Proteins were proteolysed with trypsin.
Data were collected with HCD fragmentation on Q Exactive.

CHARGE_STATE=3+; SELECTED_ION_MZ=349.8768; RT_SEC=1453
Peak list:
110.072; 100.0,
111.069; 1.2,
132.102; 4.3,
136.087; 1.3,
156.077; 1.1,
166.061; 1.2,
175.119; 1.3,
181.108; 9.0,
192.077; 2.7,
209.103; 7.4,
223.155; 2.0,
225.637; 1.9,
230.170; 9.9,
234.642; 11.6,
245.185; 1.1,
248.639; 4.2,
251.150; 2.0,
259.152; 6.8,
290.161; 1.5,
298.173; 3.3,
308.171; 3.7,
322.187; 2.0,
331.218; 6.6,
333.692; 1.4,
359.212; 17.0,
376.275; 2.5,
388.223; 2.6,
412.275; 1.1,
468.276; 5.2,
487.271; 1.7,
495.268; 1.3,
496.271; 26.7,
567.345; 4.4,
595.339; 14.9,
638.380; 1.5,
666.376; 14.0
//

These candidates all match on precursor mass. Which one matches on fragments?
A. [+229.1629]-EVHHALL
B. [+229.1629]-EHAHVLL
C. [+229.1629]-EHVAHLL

Choice C, [+229.1629]-EHVAHLL.

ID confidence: confident, 98%
Peak annotations: 110.07 [Imm-H]; 132.10 [y1]; 181.11 [int(AH-CO)]; 209.10 [int(AH)]; 223.16 [int(HL-CO)]; 230.17 [tag ion]; 245.19 [y2]; 248.64 [b2²⁺]; 251.15 [int(HL)]; 298.17 [b3²⁺]; 308.17 [int(HVA)]; 322.19 [int(AHL)]; 331.22 [a1]; 333.69 [b4²⁺]; 359.21 [b1]; 468.28 [a2]; 496.27 [b2]; 567.35 [a3]; 595.34 [b3]; 638.38 [a4]; 666.38 [b4]